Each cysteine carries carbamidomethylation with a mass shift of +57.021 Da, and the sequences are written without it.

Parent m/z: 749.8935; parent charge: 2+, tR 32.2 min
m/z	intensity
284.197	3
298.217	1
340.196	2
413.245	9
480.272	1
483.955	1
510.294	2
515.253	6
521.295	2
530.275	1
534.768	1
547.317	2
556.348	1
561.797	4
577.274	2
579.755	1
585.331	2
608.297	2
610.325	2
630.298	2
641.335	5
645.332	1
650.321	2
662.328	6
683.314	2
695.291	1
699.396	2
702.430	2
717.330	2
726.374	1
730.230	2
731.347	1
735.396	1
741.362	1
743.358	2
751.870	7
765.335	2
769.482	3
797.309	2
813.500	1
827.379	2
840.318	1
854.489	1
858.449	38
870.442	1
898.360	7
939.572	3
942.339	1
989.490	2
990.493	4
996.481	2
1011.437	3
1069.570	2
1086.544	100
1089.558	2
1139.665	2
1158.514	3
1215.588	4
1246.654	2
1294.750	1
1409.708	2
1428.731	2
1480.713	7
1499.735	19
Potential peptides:
1. AVLEPMPVFPENR, probability 99%
PTMs: none | Molecular formula: C68H107N17O19S | Calculated mass: 1497.7650 Da | Intensity explained: 56% | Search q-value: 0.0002 | Precursor neutral mass: 1497.772 Da
What each peak is: y5 at 662.328; y7 at 858.449; y8 at 989.490; y9 at 1086.544; y10 at 1215.588; y10²⁺ at 608.297; b3 at 284.197; b4 at 413.245; b5 at 510.294; b6 at 641.335; y9-H2O²⁺ at 534.768

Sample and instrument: In terms of species, the sample is from Phytophthora nicotianae. Sample details: material: zoospore flagella membrane fraction; time: zoospore stage; medium: V8 liquid medium, then 2% water agar for 7 days, zoospores released in water; extract: membrane-enriched (Mem-PER), SDS-PAGE gel band in-gel tryptic digest. Protein digestion was performed with trypsin. The mass spectrometer used for acquisition was timsTOF Pro.